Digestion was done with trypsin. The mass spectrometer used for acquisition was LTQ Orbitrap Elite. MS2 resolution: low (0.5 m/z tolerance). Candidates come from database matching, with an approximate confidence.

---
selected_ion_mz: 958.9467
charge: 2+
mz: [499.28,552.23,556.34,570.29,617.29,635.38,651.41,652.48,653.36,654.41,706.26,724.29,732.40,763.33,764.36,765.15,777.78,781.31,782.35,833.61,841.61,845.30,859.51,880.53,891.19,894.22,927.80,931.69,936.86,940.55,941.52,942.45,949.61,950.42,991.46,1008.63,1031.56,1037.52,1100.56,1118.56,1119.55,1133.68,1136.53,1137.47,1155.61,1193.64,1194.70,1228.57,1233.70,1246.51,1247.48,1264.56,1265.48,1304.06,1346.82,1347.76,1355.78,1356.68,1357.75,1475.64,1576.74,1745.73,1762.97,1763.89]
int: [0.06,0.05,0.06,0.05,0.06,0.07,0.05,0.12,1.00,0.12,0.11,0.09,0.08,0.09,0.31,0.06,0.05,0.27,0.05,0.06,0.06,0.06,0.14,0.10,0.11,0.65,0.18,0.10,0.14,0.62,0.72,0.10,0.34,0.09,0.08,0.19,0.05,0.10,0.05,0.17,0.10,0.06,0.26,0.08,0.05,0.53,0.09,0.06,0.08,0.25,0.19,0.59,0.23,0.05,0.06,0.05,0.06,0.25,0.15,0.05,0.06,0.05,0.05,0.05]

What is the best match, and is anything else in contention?
SEGDTAYGQQVQPNTWK(+8.01)
P(correct): 0.99
Other candidates: n/a

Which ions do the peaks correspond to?
y5 = 653.36 | b12 = 1264.56 | y10 = 1193.64 | parent-H2O^2 = 949.61 | b8 = 781.31 | b11 or y9 = 1136.53 | y11 = 1356.68 | b12-H2O = 1246.51 | b12 13C = 1265.48 | y8 = 1008.63 | y9-H2O or b11-H2O = 1118.56 | y11 13C = 1357.75 | y5 13C = 654.41 | b7-H2O = 706.26 | y7 = 880.53 | b10 = 1037.52 | b7 = 724.29 | b8-H2O = 763.33 | y10 13C = 1194.70 | y8-NH3 = 991.46 | y5-H2O = 635.38 | y4 = 556.34 | b15 = 1576.74 | b14 = 1475.64 | b8 13C = 782.35 | b16 = 1762.97 | b16 13C = 1763.89 | b16-NH3 = 1745.73

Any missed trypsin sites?
No missed cleavages.

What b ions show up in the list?
b7, b8, b10, b12, b14, b15 and b16.

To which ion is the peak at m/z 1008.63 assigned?
The ion at m/z 1008.63 is y8, corresponding to the last 8 residues (QVQPNTWK), charge 1+.